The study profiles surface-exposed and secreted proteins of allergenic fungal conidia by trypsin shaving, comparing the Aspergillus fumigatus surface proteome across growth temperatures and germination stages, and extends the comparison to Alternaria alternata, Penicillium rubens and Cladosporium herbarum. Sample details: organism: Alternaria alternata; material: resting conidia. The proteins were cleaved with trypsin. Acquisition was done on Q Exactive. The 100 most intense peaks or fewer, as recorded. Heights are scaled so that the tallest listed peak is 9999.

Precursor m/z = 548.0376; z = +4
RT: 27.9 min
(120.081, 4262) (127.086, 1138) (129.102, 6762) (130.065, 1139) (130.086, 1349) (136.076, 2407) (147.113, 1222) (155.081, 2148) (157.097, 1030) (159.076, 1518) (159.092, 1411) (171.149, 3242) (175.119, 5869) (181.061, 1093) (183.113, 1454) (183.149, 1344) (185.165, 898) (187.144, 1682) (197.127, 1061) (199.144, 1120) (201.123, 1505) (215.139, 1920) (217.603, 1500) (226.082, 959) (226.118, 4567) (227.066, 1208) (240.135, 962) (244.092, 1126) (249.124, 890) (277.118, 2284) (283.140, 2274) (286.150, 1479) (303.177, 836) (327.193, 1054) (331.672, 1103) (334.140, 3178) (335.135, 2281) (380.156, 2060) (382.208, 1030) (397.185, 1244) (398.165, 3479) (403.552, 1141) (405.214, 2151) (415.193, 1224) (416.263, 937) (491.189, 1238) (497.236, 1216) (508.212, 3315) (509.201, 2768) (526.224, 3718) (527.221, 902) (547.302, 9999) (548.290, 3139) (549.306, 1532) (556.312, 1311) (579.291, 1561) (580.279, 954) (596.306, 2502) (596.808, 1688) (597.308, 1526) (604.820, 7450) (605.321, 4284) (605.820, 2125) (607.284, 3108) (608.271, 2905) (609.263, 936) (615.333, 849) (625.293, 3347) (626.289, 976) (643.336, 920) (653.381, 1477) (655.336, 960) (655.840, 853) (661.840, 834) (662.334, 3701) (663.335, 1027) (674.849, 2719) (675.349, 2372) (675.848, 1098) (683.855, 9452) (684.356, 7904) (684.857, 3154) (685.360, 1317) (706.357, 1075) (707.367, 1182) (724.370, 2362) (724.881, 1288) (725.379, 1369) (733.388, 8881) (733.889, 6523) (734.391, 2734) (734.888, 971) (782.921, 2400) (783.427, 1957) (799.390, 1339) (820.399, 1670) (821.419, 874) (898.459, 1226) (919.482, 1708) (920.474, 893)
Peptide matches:
1) QDGPQVVVGTPGRVHDMIQR	99%
Modified residues: none | Molecular formula: C92H153N31O29S | Calculated monoisotopic mass: 2188.1171 Da | Precursor error: +1.9 ppm | Matched intensity: 67% | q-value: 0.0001 | Cleavage: one end was not made by the enzyme
Explained peaks:
- GP-CO internal, 127.09
- VG-CO internal, 129.10
- GP internal, 155.08
- VG internal, 157.10
- GT internal, 159.08
- VV-CO internal, 171.15
- y1, 175.12
- VV internal, 199.14
- b2-H2O, 226.08
- PQ internal, 226.12
- b2-NH3, 227.07
- b2, 244.09
- GPQ internal, 283.14
- y2-NH3, 286.15
- y2, 303.18
- y5²⁺, 331.67
- b4-H2O, 380.16
- GPQV internal, 382.21
- b4, 398.17
- y10³⁺, 403.55
- y3, 416.26
- b5-H2O, 508.21
- b5-NH3, 509.20
- b5, 526.22
- y10-NH3²⁺, 596.31
- y10-NH3²⁺ M+1, 596.81
- y10-NH3²⁺ M+2, 597.31
- y10²⁺, 604.82
- y10²⁺ M+1, 605.32
- y10²⁺ M+2, 605.82
- b6-H2O, 607.28
- b6-NH3, 608.27
- b6, 625.29
- y11²⁺, 655.34
- y11²⁺ M+1, 655.84
- y5, 662.33
- y5 M+1, 663.34
- y12-H2O²⁺, 674.85
- y12-H2O²⁺ M+1, 675.35
- y12-H2O²⁺ M+2, 675.85
- y12²⁺, 683.86
- y12²⁺ M+1, 684.36
- y12²⁺ M+2, 684.86
- y12²⁺ M+3, 685.36
- b7-H2O, 706.36
- b7, 724.37
- y13-NH3²⁺, 724.88
- y13-NH3²⁺ M+1, 725.38
- y13²⁺, 733.39
- y13²⁺ M+1, 733.89
- y13²⁺ M+2, 734.39
- y13²⁺ M+3, 734.89
- y14²⁺, 782.92
- y14²⁺ M+1, 783.43
- y6, 799.39
- y7, 898.46